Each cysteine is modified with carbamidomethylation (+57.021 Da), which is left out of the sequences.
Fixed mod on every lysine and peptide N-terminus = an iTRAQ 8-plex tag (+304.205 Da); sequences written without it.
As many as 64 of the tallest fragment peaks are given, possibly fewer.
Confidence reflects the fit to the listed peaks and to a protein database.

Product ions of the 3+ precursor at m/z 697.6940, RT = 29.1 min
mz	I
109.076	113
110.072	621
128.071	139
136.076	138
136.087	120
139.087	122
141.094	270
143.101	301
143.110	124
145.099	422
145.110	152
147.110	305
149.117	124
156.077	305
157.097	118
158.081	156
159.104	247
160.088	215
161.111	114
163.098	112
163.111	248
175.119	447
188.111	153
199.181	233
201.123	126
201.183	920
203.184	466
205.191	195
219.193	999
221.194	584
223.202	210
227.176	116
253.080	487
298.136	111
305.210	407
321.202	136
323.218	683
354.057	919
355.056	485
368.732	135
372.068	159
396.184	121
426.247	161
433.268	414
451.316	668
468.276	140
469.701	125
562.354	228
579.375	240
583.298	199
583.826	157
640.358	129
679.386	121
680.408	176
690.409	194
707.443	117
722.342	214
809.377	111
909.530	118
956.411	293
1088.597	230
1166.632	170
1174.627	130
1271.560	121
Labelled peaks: 451.316 (y1); 579.375 (y2); 707.443 (y3); 468.276 (y5^2+); 433.268 (b1); 722.342 (b3); 809.377 (b4); 956.411 (b5); 1271.560 (b8); 562.354 (y2-NH3); 690.409 (y3-NH3); 305.210 (intact tag)
Peptide: QCESM(ox)ISDLQQK - confident, 99%
Modifications: oxidation on M5; Calculated mass: 2090.0597 Da; Mass error: +0.2 ppm; Share of listed intensity explained: 18%; Bond coverage: 9 of 11; Protein match: Putative myosin heavy chain, non-muscle-like (C7M84_023302, A0A3R7MQU7); Protein's organism: Penaeus vannamei; Precursor neutral mass: 2090.060 Da; Order not shown by the fragments: C2-E3, I6-S7

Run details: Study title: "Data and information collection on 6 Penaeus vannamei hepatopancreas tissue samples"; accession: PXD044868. Organism(s): Penaeus vannamei. Sample conditions: material: hepatopancreas; treatment: white spot syndrome virus infection; time: 12 h post infection. The enzyme used for digestion was trypsin. Recorded on Q Exactive HF.